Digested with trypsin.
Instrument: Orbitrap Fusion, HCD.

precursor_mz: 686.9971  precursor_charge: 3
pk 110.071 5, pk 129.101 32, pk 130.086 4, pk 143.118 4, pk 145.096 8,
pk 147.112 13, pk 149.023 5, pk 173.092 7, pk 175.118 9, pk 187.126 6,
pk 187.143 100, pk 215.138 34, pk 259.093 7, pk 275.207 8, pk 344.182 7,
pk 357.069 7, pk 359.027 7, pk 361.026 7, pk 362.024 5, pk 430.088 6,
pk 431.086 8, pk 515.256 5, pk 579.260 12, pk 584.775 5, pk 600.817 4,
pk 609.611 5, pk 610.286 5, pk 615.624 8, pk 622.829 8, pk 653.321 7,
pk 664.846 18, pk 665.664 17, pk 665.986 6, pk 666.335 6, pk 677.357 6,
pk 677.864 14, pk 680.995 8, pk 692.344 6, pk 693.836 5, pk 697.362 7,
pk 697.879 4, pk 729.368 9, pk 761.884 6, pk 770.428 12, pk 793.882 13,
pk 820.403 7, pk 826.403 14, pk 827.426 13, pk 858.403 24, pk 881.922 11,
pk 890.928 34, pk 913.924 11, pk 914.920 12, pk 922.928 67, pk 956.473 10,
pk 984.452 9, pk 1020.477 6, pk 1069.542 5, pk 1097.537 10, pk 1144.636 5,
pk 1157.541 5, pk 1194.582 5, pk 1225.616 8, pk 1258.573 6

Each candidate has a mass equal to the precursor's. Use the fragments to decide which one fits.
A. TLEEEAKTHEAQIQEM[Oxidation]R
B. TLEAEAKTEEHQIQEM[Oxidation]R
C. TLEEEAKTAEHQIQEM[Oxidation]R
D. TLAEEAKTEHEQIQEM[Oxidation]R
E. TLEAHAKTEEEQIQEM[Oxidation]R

A
Matched fragment ions of the b and y series: 15 for A, 8 for B, 13 for C, 6 for D and 8 for E.

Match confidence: 0.99
Assigned peaks: imm. H = 110.07 | y1 = 175.12 | a2 = 187.14 | b2 = 215.14 | internal EE = 259.09 | b3 = 344.18 | y4-CH4SO = 515.26 | y4 = 579.26 | b10++ = 584.78 | parent-CH4SO+++ = 665.66 | parent-H2O+++ = 681.00 | y5 = 692.34 | y11++ = 693.84 | y12-CH4SO++ = 697.36 | y12++ = 729.37 | y13-CH4SO++ = 761.88 | y13++ = 793.88 | y6 = 820.40 | y14-CH4SO++ = 826.40 | y14++ = 858.40 | y15-CH4SO++ = 890.93 | y15-H2O++ = 913.92 | y15++ = 922.93 | y8-CH4SO = 956.47 | y8 = 1020.48 | y9 = 1157.54 | y10-CH4SO = 1194.58 | y10 = 1258.57